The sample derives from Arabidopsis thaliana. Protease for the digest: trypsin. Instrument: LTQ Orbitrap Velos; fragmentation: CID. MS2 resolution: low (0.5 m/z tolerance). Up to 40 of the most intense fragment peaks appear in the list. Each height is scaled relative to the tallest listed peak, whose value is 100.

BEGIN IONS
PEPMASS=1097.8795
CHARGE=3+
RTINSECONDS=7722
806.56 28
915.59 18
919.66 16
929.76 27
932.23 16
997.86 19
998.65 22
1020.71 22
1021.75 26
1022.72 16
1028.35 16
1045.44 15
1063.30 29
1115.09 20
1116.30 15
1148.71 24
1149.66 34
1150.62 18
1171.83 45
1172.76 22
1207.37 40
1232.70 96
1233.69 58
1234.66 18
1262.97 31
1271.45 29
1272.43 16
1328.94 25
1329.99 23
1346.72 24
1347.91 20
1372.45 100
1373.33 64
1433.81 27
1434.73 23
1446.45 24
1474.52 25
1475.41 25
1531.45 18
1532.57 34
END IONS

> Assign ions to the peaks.
806.56 y8+, 919.66 y9+, 929.76 y18++, 1020.71 y10+, 1045.44 b10-H2O+, 1115.09 y21++, 1171.83 y22++, 1207.37 y23++, 1232.70 y12+, 1233.69 y12+ isotope, 1271.45 y24++, 1328.94 y25++, 1346.72 y13+, 1347.91 y13+ isotope, 1372.45 y26++, 1433.81 y14+, 1474.52 y28++, 1531.45 y29++, 1532.57 y15+

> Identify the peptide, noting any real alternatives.
  TENGFSDQAISFHPLDVSNPDTIASLAAFVK - almost certain

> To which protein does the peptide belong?
T1N6.22 protein (T1N6.22, Q9LQ75), residues 80 to 110; the same sequence is also encoded elsewhere (other genes: 3).

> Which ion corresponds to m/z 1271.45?
The ion y24++ gives the peak at m/z 1271.45; it corresponds to the last 24 residues (QAISFHPLDVSNPDTIASLAAFVK), charge 2+.